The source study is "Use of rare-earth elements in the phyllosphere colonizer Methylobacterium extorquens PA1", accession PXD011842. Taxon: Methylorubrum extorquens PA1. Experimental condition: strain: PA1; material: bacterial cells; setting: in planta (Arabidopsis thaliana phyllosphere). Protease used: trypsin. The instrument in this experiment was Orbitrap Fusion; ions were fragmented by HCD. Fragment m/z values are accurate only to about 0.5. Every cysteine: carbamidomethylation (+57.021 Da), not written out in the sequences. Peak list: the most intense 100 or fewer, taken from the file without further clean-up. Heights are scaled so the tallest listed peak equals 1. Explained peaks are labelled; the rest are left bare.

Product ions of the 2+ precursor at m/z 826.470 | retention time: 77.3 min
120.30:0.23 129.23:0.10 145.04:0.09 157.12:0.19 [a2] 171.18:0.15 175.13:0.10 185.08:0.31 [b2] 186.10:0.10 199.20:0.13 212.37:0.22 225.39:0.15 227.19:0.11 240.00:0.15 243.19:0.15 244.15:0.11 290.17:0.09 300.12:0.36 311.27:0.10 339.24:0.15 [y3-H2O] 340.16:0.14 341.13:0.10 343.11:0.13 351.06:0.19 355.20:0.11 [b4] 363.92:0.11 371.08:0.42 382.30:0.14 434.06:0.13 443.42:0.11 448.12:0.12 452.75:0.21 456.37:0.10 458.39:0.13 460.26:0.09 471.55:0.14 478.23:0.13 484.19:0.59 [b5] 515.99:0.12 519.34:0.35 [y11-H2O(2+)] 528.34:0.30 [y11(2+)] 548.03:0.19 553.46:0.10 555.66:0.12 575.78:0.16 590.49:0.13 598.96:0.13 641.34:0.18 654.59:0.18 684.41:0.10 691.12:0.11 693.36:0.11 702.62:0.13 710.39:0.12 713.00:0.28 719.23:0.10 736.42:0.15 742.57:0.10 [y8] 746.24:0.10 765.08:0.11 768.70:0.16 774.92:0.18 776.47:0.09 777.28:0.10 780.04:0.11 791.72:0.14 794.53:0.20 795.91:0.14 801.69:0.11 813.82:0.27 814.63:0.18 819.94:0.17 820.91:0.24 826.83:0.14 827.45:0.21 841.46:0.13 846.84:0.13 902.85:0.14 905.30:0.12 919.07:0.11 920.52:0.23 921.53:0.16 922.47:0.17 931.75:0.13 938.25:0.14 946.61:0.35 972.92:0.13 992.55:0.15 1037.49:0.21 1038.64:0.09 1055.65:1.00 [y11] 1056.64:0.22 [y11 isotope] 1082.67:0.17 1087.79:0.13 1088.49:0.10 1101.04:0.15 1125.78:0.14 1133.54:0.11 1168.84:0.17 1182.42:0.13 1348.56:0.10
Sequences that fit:
  AILGELPTDAGAVSLPK (probable)
PTMs: none
Formula: C74H126N18O24
Monoisotopic mass: 1650.9192 Da
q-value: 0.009
Residues whose order the peaks leave open: A1-I2, L3-G4, P7-D9, A10-K17